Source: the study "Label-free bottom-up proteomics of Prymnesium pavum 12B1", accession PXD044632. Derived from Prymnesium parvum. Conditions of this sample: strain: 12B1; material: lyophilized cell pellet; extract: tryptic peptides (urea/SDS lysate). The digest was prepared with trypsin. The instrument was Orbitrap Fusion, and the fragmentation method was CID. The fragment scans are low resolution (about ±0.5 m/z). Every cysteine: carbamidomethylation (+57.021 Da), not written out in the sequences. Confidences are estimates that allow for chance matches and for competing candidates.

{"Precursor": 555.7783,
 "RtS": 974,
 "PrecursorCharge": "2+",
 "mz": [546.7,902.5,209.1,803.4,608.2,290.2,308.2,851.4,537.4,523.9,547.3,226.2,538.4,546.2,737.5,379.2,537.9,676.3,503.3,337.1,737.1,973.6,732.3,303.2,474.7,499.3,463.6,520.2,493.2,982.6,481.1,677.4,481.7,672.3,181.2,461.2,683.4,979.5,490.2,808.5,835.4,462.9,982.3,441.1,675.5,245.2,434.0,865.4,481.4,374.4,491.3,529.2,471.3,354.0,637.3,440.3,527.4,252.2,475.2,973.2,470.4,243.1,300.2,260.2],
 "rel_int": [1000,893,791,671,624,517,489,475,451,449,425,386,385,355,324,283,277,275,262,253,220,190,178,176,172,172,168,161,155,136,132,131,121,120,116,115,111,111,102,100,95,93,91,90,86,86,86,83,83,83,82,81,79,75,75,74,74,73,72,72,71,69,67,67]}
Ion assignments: 260.2 (y2 +KL); 374.4 (y3 +N); 503.3 (y4 +E); 675.5 (y6 +GD); 732.3 (y7 +G); 803.4 (y8 +A); 902.5 (y9 +V); 973.6 (y10 +A); 209.1 (b2 +HA); 308.2 (b3 +V); 379.2 (b4 +A); 493.2 (b6 +GG); 608.2 (b7 +D); 851.4 (b9 +EN); 979.5 (b10 +K); 243.1 (y2-NH3); 290.2 (b3-H2O); 475.2 (b6-H2O); 546.7 (p-H2O++)
Plausible peptides:
1. HAVAGGDENKL, probability 0.99
Molecular formula: C46H75N15O17
Calculated monoisotopic mass: 1109.5465 Da
Mass error: -4.0 ppm
Bond coverage: 10 of 10
From protein: Hypoxanthine phosphoribosyltransferase (AB1Y20_008214, A0AB34IWJ2)
Position in protein: 246-256
Organism: Prymnesium parvum
Order not shown by the fragments: none